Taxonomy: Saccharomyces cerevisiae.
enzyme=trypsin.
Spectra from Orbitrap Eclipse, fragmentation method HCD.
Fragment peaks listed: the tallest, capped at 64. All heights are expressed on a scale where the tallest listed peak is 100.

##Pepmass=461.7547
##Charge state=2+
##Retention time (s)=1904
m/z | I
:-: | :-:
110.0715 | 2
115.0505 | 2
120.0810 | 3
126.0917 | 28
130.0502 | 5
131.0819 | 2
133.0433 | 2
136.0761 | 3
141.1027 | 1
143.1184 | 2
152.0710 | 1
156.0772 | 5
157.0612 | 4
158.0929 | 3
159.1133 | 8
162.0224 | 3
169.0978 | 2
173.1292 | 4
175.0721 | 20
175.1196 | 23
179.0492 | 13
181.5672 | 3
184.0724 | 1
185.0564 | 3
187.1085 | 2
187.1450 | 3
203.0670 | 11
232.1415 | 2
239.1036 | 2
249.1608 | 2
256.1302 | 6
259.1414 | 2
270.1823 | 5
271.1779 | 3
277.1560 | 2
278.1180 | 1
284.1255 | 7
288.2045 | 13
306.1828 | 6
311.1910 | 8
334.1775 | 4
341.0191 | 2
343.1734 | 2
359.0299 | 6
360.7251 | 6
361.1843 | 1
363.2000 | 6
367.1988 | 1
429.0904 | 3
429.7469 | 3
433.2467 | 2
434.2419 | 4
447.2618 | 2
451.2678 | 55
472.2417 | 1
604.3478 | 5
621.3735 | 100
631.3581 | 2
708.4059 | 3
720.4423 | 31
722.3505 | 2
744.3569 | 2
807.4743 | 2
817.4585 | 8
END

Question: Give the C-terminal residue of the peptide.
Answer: It is arginine (R).

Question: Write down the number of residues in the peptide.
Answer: It has 7 residues.

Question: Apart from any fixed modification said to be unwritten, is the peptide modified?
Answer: Yes, the peptide bears acetylation on K4.

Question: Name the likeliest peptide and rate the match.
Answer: DSVK[Acetyl]YLR
Match confidence: 0.99
Not ruled out: -

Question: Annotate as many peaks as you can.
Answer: 126.0917 is imm. K(ac)-NH3; 136.0761 is imm. Y; 143.1184 is imm. K(ac); 158.0929 is y1-NH3; 159.1133 is internal-SV-CO; 169.0978 is internal-SV-H2O; 175.0721 is a2; 175.1196 is y1; 185.0564 is b2-H2O; 187.1085 is internal-SV; 203.0670 is b2; 249.1608 is internal-YL-CO; 270.1823 is internal-VK[Acetyl]; 271.1779 is y2-NH3; 277.1560 is internal-YL; 284.1255 is b3-H2O; 288.2045 is y2; 306.1828 is internal-K[Acetyl]Y-CO; 311.1910 is y4++; 334.1775 is internal-K[Acetyl]Y; 360.7251 is y5++; 433.2467 is internal-VK[Acetyl]Y; 434.2419 is y3-NH3; 447.2618 is internal-K[Acetyl]YL; 451.2678 is y3; 472.2417 is b4; 604.3478 is y4-NH3; 621.3735 is y4; 720.4423 is y5; 807.4743 is y6

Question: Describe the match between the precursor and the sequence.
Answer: The computed m/z is 461.7533; the error is therefore +3.1 ppm.